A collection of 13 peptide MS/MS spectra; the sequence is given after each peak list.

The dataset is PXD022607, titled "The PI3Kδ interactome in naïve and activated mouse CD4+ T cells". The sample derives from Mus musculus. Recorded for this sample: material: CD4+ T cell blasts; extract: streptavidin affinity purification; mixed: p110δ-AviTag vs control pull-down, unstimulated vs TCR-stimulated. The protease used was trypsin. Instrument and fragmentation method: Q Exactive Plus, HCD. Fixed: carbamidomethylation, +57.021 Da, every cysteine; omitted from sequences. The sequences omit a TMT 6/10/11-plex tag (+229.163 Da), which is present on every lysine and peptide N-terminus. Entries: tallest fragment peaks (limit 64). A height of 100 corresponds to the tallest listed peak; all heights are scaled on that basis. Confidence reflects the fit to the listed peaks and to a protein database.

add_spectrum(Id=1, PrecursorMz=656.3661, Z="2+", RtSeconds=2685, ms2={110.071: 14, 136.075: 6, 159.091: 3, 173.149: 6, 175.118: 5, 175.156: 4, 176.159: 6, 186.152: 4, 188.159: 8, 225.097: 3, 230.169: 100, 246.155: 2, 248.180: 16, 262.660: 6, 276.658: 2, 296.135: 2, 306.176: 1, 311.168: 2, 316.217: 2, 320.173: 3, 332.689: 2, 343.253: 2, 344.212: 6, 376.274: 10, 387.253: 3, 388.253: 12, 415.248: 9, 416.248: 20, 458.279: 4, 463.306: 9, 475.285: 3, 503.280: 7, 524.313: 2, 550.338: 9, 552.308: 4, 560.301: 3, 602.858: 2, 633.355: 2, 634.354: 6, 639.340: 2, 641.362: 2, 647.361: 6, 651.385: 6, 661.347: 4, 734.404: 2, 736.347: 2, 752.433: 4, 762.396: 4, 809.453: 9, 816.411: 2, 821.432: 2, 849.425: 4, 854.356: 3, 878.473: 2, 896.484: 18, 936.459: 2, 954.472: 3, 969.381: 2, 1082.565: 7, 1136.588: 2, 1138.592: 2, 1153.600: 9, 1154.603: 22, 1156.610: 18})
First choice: WSGTTSSK - 0.99
Annotation: 376.274 y1, 463.306 y2, 550.338 y3, 651.385 y4, 752.433 y5, 809.453 y6, 896.484 y7, 416.248 b1, 503.280 b2, 560.301 b3, 661.347 b4, 762.396 b5, 849.425 b6, 936.459 b7, 634.354 y4-17, 878.473 y7-18, 388.253 a1, 475.285 a2, 633.355 a4, 734.404 a5, 821.432 a6, 647.361 precursor-18(2+), 159.091 imm. W, 230.169 intact tag

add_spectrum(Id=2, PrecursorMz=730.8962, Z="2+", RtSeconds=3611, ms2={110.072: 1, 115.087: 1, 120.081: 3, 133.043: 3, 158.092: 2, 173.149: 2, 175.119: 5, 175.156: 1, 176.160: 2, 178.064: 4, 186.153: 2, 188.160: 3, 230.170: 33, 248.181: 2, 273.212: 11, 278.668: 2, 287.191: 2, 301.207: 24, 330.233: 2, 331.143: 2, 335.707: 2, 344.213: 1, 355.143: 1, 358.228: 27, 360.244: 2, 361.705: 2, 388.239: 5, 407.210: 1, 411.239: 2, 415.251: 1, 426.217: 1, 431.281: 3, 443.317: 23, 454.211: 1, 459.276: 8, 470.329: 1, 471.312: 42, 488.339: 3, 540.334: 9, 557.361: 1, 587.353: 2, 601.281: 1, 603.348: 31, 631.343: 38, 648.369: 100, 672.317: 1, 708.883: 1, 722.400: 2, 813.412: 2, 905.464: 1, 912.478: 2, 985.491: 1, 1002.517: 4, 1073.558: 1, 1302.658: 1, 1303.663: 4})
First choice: GTAPPCVFAVGR - 0.90
Annotation: 175.119 y1, 905.464 y8, 1002.517 y9, 1073.558 y10, 287.191 b1, 388.239 b2, 459.276 b3, 813.412 b6, 912.478 b7, 158.092 y1-17, 985.491 y9-17, 360.244 a2, 431.281 a3, 120.081 imm. F, 133.043 imm. C(cam), 230.170 intact tag

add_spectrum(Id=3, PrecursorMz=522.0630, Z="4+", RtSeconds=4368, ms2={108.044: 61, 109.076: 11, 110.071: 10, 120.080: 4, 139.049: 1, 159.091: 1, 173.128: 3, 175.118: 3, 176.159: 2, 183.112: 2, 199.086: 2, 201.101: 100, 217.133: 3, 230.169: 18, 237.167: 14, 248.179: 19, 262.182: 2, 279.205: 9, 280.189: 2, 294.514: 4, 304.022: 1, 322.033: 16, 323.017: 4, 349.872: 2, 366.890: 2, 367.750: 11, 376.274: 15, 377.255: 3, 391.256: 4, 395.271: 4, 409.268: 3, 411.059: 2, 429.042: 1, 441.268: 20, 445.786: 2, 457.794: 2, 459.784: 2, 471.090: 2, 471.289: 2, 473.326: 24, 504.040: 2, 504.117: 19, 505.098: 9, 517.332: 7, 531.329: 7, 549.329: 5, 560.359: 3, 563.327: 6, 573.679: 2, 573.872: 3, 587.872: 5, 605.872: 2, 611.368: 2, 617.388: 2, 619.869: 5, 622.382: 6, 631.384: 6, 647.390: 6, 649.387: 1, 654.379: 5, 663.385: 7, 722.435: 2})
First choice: FKM[Oxidation]PFLSISSPK - 0.99
Annotation: 376.274 y1, 473.326 y2, 237.167 y2(2+), 560.359 y3, 647.390 y4, 367.750 b2(2+), 441.268 b3(2+), 563.327 b5(2+), 619.869 b6(2+), 663.385 b7(2+), 654.379 b7-18(2+), 120.080 imm. F, 230.169 intact tag

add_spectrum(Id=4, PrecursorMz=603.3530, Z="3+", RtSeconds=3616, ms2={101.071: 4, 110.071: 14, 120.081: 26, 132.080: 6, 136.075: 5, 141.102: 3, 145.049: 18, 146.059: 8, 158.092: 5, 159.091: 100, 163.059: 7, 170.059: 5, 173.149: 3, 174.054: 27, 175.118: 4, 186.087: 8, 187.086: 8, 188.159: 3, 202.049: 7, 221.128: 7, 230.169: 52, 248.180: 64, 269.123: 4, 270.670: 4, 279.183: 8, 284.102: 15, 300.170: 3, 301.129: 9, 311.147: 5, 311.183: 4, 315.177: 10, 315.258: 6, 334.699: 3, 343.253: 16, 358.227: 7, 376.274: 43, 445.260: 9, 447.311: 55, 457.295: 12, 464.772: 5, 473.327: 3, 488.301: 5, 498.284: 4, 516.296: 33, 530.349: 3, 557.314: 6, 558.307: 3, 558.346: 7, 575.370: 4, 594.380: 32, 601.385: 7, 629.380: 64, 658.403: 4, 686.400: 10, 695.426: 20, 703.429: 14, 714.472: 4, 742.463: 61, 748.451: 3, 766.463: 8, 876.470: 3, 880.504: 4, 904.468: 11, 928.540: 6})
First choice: QSALLWNATFAK - 0.99
Annotation: 376.274 y1, 447.311 y2, 594.380 y3, 695.426 y4, 766.463 y5, 880.504 y6, 358.227 b1, 445.260 b2, 516.296 b3, 629.380 b4, 742.463 b5, 928.540 b6, 748.451 y5-18, 498.284 b3-18, 488.301 a3, 601.385 a4, 714.472 a5, 158.092 NA-28 internal, 186.087 NA internal, 300.170 LW internal, 301.129 WN internal, 101.071 imm. Q, 120.081 imm. F, 159.091 imm. W, 230.169 intact tag

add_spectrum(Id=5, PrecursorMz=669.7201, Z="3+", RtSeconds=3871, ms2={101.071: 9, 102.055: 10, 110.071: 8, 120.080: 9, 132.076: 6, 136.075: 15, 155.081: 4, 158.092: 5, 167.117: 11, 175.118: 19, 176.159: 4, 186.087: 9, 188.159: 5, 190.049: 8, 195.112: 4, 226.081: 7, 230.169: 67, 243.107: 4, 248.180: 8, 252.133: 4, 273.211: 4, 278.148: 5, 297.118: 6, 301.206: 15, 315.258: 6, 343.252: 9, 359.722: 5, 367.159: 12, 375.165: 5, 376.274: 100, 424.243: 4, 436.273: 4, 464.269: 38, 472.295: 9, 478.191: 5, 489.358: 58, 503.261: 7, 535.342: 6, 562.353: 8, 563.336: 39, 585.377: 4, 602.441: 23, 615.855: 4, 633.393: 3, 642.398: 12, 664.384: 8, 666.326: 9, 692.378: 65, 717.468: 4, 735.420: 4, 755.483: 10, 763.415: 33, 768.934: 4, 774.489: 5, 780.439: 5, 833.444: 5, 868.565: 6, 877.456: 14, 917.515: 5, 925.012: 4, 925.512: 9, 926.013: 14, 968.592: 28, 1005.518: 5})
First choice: IELGLLYEEKGER - 0.90
Annotation: 175.118 y1, 359.722 y4(2+), 424.243 y5(2+), 343.252 b1, 472.295 b2, 585.377 b3, 642.398 b4, 755.483 b5, 868.565 b6, 158.092 y1-17, 315.258 a1, 102.055 imm. E, 136.075 imm. Y, 230.169 intact tag

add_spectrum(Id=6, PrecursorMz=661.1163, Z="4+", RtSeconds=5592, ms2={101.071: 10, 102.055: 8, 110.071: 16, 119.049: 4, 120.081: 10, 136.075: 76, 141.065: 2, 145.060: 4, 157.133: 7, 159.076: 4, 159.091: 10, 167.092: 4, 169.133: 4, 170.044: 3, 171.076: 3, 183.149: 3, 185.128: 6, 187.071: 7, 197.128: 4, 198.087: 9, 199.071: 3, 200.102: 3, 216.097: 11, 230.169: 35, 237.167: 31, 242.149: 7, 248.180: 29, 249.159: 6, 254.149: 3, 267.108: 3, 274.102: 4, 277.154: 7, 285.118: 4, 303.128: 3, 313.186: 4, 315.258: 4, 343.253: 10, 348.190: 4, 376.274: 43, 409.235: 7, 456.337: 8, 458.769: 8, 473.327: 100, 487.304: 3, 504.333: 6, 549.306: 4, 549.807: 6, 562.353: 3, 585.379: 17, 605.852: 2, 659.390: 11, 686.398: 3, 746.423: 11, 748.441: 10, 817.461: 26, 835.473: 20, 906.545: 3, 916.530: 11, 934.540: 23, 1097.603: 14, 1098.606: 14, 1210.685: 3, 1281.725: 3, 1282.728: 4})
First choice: IIEYSVYLAIQSSQASGEPK - 0.99
Annotation: 376.274 y1, 473.327 y2, 237.167 y2(2+), 659.390 y4, 746.423 y5, 817.461 y6, 409.235 y6(2+), 343.253 b1, 456.337 b2, 585.379 b3, 748.441 b4, 835.473 b5, 934.540 b6, 1097.603 b7, 1210.685 b8, 1281.725 b9, 916.530 b6-18, 315.258 a1, 906.545 a6, 141.065 AS-18 internal, 145.060 SG internal, 157.133 LA-28 internal, 159.076 AS internal, 185.128 LA internal, 187.071 GE internal, 198.087 QS-18 internal, 200.102 QA internal, 216.097 QS internal, 242.149 IQ internal, 249.159 YL-28 internal, 274.102 SGE internal, 277.154 YL internal, 285.118 QSS-18 internal, 303.128 QSS internal, 313.186 AIQ internal, 348.190 YLA internal, 101.071 imm. Q, 102.055 imm. E, 136.075 imm. Y, 230.169 intact tag, 1098.606 b7 13C, 1282.728 b9 13C

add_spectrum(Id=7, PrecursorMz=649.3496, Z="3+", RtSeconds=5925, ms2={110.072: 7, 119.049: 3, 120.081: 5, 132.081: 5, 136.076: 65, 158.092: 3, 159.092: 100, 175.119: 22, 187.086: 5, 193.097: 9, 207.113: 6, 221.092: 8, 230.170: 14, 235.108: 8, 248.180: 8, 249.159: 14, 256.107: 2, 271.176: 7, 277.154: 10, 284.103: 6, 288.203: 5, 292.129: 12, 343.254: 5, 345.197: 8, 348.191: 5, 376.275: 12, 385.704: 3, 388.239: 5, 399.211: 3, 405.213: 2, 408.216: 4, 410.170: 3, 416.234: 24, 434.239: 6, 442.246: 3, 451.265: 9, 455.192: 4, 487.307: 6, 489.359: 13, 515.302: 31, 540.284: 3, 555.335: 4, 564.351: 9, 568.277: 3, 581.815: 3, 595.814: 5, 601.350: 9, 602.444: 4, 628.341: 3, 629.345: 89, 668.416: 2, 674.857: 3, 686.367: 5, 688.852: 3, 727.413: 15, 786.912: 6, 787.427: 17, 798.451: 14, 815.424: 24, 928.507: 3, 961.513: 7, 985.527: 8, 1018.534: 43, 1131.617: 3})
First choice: DAVNWLGYAYLYIR - 0.99
Annotation: 175.119 y1, 288.203 y2, 451.265 y3, 564.351 y4, 727.413 y5, 798.451 y6, 961.513 y7, 1018.534 y8, 1131.617 y9, 345.197 b1, 416.234 b2, 515.302 b3, 629.345 b4, 815.424 b5, 928.507 b6, 985.527 b7, 158.092 y1-17, 271.176 y2-17, 434.239 y3-17, 388.239 a2, 487.307 a3, 601.350 a4, 787.427 a5, 193.097 GY-28 internal, 207.113 YA-28 internal, 221.092 GY internal, 235.108 YA internal, 249.159 YL-28 internal, 277.154 YL internal, 292.129 GYA internal, 348.191 AYL internal, 405.213 LGYA internal, 455.192 GYAY internal, 136.076 imm. Y, 159.092 imm. W, 230.170 intact tag

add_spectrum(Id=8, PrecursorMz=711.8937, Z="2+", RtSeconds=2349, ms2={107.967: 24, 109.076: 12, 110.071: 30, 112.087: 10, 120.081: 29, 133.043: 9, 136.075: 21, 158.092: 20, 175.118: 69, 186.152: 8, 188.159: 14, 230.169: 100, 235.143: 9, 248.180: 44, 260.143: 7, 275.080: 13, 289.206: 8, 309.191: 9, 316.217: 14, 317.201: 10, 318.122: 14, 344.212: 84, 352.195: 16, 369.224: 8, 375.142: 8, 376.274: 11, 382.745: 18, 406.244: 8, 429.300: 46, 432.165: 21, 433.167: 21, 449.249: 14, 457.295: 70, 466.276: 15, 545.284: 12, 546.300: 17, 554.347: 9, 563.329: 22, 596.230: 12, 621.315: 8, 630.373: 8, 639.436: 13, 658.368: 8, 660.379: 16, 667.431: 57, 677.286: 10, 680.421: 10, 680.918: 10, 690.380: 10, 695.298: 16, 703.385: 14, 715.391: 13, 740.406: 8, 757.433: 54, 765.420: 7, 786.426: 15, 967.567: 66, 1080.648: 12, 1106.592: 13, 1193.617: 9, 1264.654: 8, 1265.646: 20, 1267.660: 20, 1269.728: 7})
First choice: SGNGLGATFTLR - 0.99
Annotation: 175.118 y1, 765.420 y7, 1106.592 y11, 317.201 b1, 545.284 b4, 658.368 b5, 715.391 b6, 786.426 b7, 158.092 y1-17, 289.206 a1, 630.373 a5, 703.385 precursor-17(2+), 112.087 imm. R-17, 120.081 imm. F, 230.169 intact tag

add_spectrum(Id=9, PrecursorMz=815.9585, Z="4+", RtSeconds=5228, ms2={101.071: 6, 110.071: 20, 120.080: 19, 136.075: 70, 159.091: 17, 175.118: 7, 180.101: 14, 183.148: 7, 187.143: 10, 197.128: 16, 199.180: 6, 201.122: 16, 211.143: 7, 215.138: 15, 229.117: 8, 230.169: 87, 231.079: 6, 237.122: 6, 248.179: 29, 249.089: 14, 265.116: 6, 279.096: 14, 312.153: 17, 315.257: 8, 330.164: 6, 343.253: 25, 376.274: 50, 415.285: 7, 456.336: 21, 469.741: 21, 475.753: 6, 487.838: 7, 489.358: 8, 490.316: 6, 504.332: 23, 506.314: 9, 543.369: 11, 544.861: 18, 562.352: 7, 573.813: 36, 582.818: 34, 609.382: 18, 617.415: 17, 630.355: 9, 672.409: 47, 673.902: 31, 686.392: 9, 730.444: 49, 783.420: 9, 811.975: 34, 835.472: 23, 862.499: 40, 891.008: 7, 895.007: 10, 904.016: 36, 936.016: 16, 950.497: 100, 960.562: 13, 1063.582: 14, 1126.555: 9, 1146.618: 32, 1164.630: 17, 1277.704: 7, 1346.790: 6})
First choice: IISEYDITLIM[Oxidation]TYIEENKLQK - 0.99
Annotation: 376.274 y1, 504.332 y2, 617.415 y3, 487.838 y4(2+), 544.861 y5(2+), 609.382 y6(2+), 1346.790 y7, 673.902 y7(2+), 730.444 y8(2+), 811.975 y9(2+), 862.499 y10(2+), 936.016 y11(2+), 343.253 b1, 456.336 b2, 543.369 b3, 672.409 b4, 835.472 b5, 950.497 b6, 1063.582 b7, 1164.630 b8, 1277.704 b9, 904.016 y11-64(2+), 1146.618 b8-18, 315.257 a1, 187.143 IT-28 internal, 197.128 IT-18 internal, 201.122 IS internal, 215.138 IT internal, 229.117 DI internal, 231.079 M[Oxidation]T-18 internal, 237.122 TY-28 internal, 249.089 M[Oxidation]T internal, 265.116 TY internal, 279.096 YD internal, 312.153 ISE-18 internal, 330.164 ISE internal, 101.071 imm. Q, 136.075 imm. Y, 230.169 intact tag

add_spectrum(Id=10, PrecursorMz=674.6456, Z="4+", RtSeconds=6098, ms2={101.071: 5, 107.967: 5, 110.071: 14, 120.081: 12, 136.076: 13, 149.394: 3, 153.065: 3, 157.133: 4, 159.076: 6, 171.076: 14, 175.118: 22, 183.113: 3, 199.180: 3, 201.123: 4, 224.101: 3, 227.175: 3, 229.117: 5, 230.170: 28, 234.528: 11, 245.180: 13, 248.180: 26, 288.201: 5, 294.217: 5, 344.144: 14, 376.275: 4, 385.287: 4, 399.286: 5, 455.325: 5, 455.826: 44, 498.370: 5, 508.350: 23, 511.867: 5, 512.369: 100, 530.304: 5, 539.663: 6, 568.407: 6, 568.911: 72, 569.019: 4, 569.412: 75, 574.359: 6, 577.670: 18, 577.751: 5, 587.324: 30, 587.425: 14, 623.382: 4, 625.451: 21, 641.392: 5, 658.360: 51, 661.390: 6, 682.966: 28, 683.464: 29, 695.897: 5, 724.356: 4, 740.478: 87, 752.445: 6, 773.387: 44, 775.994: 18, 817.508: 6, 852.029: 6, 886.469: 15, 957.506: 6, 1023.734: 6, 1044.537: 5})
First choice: KPLLLILDDATSALDAGNQLR - 0.99
Annotation: 175.118 y1, 288.201 y2, 530.304 y4, 587.324 y5, 658.360 y6, 773.387 y7, 886.469 y8, 957.506 y9, 1044.537 y10, 587.425 b1, 294.217 b1(2+), 399.286 b3(2+), 455.826 b4(2+), 1023.734 b5, 512.369 b5(2+), 568.911 b6(2+), 625.451 b7(2+), 682.966 b8(2+), 740.478 b9(2+), 775.994 b10(2+), 817.508 b11-18(2+), 159.076 SA internal, 199.180 LL-28 internal, 201.123 LD-28 internal, 227.175 LL internal, 229.117 LD internal, 344.144 LDD internal, 101.071 imm. Q, 230.170 intact tag, 569.412 b6(2+) 13C, 683.464 b8(2+) 13C

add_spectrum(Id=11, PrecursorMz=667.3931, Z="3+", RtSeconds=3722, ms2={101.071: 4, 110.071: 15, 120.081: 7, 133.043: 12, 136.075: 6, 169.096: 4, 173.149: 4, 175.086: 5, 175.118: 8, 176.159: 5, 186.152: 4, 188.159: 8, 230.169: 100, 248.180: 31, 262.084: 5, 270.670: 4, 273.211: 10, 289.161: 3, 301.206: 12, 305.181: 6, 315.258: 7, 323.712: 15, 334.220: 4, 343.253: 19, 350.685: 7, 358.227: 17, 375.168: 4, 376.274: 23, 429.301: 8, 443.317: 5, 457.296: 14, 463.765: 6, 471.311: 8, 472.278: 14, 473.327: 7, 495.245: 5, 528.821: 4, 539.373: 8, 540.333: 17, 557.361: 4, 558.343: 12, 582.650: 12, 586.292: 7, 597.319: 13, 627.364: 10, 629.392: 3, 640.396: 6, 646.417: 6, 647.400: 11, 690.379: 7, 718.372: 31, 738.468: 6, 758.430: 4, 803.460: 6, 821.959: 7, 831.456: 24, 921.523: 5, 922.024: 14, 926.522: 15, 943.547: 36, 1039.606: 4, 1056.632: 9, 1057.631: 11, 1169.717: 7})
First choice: AGVTCIILPAENRK - 0.99
Annotation: 376.274 y1, 646.417 y3, 323.712 y3(2+), 943.547 y6, 472.278 y6(2+), 1056.632 y7, 528.821 y7(2+), 1169.717 y8, 301.206 b1, 358.227 b2, 457.296 b3, 558.343 b4, 718.372 b5, 831.456 b6, 1057.631 b8, 629.392 y3-17, 758.430 y4-17, 463.765 y6-17(2+), 540.333 b4-18, 926.522 b7-18, 1039.606 b8-18, 273.211 a1, 429.301 a3, 690.379 a5, 803.460 a6, 169.096 PA internal, 262.084 TC internal, 375.168 TCI internal, 133.043 imm. C(cam), 230.169 intact tag

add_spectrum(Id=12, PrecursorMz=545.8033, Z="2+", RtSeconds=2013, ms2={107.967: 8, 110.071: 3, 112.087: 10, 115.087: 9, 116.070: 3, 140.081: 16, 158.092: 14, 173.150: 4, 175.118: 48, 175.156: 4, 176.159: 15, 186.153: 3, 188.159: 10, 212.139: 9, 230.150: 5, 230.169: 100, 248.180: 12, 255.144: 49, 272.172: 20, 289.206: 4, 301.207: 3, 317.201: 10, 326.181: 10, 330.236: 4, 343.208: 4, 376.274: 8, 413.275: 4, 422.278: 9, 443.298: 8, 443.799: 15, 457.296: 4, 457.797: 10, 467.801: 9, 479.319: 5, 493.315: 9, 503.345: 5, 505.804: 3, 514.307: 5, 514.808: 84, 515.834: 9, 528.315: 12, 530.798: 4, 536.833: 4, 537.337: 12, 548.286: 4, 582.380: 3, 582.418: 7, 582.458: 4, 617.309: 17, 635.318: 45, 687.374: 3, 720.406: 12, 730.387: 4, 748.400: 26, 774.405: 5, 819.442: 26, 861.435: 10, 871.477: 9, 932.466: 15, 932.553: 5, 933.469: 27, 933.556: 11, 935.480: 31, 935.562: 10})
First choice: SSGSSLAPR - 0.99
Annotation: 175.118 y1, 272.172 y2, 343.208 y3, 687.374 y7, 774.405 y8, 317.201 b1, 548.286 b4, 635.318 b5, 748.400 b6, 819.442 b7, 158.092 y1-17, 255.144 y2-17, 326.181 y3-17, 617.309 b5-18, 730.387 b6-18, 289.206 a1, 720.406 a6, 112.087 imm. R-17, 230.169 intact tag

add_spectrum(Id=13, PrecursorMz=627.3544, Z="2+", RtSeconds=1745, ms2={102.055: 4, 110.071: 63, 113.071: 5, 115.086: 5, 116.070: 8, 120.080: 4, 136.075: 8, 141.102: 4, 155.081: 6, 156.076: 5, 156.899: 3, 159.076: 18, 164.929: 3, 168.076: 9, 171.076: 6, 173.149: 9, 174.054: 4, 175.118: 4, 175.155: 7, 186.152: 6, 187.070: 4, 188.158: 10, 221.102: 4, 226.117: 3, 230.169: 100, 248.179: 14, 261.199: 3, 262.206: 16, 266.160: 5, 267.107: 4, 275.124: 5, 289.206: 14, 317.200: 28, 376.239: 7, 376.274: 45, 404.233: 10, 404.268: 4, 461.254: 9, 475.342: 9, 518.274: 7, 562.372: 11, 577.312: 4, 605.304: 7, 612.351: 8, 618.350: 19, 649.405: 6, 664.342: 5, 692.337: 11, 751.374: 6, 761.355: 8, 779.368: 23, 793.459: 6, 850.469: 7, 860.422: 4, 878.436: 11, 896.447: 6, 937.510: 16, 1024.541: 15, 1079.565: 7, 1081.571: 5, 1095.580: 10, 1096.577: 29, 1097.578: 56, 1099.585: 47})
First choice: SSGGSSSVK - 0.99
Annotation: 376.274 y1, 475.342 y2, 562.372 y3, 649.405 y4, 793.459 y6, 937.510 y8, 317.200 b1, 404.233 b2, 461.254 b3, 518.274 b4, 605.304 b5, 692.337 b6, 779.368 b7, 878.436 b8, 761.355 b7-18, 860.422 b8-18, 289.206 a1, 376.239 a2, 577.312 a5, 664.342 a6, 751.374 a7, 618.350 precursor-18(2+), 230.169 intact tag